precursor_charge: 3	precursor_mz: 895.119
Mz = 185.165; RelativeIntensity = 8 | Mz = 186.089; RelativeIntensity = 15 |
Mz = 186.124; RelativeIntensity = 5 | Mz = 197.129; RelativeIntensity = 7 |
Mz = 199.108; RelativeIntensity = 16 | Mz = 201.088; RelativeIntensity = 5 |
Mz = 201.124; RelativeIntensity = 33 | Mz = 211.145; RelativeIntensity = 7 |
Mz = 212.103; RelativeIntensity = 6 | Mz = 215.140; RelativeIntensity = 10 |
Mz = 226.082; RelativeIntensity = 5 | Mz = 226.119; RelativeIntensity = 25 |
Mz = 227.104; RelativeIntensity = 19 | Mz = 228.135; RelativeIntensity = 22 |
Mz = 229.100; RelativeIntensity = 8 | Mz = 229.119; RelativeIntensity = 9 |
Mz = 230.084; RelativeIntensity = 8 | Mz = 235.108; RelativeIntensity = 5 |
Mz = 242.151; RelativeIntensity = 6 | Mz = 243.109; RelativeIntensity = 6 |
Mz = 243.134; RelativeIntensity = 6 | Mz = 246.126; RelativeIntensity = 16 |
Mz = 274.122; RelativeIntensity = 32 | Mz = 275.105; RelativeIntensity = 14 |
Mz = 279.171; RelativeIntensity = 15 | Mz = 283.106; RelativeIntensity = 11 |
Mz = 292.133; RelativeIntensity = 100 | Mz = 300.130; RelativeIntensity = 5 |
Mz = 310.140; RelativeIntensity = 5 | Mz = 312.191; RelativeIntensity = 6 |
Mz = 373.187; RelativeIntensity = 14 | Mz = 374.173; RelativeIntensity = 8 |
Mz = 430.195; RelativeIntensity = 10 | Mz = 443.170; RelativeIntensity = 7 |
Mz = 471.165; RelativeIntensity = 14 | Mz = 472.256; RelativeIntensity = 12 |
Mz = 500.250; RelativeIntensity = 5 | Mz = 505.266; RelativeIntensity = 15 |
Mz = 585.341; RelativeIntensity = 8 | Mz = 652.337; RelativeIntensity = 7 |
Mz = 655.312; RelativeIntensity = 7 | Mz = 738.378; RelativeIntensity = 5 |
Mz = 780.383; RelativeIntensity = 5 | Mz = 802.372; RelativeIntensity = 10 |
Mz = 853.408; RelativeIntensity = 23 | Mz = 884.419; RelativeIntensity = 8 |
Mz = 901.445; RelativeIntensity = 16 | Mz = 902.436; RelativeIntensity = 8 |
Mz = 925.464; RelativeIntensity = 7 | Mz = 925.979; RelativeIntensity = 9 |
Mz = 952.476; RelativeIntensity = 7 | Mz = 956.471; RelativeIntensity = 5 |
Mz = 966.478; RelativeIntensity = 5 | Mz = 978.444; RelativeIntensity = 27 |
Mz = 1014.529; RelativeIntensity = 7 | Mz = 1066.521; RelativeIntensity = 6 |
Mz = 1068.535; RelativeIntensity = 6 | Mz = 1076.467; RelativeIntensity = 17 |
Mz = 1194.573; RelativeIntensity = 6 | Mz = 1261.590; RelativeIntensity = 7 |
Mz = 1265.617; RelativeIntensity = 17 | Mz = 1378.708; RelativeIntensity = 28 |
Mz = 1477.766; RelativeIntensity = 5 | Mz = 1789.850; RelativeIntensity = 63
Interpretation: LNSDPQFVLAQNVGTTHDLLDIC[Carbamidomethyl]L
Reliability: high
Alternatives: none
Matched intensity: 30%
From protein: Bleomycin hydrolase (Blmh, Q8R016)
Protein positions: 18-41
Organism: Mus musculus
Order not shown by the fragments: L1-N2, S3-D4, P5-Q6, A10-I22, C23-L24
Fragment ions: 292.133 [y2], 228.135 [b2], 430.195 [b4], 655.312 [b6], 802.372 [b7], 901.445 [b8], 1014.529 [b9], 274.122 [y2-H2O], 884.419 [b8-NH3], 1068.535 [b10-NH3], 373.187 [int(PQF)], 472.256 [int(PQFV)], 585.341 [int(PQFVL)]

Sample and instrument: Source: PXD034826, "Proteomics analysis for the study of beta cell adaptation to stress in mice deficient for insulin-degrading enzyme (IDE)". Taxon: Mus musculus. Cleavage enzyme: trypsin. Data acquired on timsTOF. Charge deconvolution was applied to those fragments whose charge was readable.